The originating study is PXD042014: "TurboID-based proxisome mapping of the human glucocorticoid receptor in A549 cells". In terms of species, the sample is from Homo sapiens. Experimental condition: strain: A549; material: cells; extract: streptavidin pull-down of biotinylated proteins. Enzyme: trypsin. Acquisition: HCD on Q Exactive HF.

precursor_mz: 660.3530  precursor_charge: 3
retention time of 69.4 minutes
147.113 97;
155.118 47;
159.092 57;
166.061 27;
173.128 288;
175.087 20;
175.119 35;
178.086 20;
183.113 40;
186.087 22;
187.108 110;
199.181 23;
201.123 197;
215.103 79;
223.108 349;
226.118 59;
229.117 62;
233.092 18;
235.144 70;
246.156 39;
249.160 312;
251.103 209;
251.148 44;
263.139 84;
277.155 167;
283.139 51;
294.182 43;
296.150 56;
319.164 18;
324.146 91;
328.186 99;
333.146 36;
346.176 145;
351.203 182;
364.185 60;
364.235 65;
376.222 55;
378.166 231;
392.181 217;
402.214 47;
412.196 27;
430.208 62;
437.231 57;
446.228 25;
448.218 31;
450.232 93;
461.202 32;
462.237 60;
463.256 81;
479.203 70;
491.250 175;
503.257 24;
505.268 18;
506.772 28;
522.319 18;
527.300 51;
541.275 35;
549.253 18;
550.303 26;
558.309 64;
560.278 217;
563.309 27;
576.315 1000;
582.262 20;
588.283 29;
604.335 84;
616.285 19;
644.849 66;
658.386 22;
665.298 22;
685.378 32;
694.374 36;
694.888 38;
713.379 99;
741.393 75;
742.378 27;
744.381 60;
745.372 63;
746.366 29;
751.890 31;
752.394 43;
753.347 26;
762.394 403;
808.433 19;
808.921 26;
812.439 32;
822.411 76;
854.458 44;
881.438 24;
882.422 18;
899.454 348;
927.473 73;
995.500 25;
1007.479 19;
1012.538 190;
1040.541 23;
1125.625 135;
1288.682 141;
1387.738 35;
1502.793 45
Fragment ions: 576.32: y5 | 762.39: y6 | 223.11: internal-SY-CO | 899.45: y7 | 173.13: a2 | 378.17: internal-DVY | 392.18: internal-YLD | 251.10: internal-SY | 201.12: b2 | 1012.54: y8 | 351.20: y3 | 491.25: internal-YLDV | 277.16: y2-NH3 | 346.18: b3-H2O | 1288.68: y10 | 1125.63: y9 | 187.11: internal-DV-CO | 328.19: internal-LDV | 147.11: y1 | 450.23: y7^2+ | 324.15: internal-HW | 263.14: internal-VY | 215.10: internal-DV | 235.14: internal-VY-CO | 644.85: y10^2+ | 364.24: internal-LIH | 745.37: y6-NH3 | 430.21: internal-PQGF | 229.12: internal-LD | 364.19: b3 | 462.24: y4-NH3 | 226.12: internal-PQ | 159.09: imm W | 437.23: internal-IHW | 296.15: internal-HW-CO | 376.22: internal-VYL | 527.30: internal-YLIH | 283.14: internal-PQG | 1502.79: y12 | 251.15: internal-IH | 752.39: y12^2+ 13C | 294.18: y2 | 183.11: b2-H2O | 694.37: y11^2+ | 1387.74: y11 | 751.89: y12^2+ | 506.77: y8^2+ | 412.20: internal-WPQ | 563.31: y9^2+ | 995.50: y8-NH3 | 186.09: internal-QG | 808.43: y13^2+ | 233.09: internal-SY-H2O | 882.42: y7-NH3 | 549.25: internal-HWPQ
Putative IDs:
1. LSYLDVYLIHWPQGFK | 99%
PTMs: none
Formula: C98H139N21O23
Mass error: +1.0 ppm
Matched intensity: 75%
Neutral mass: 1978.037 Da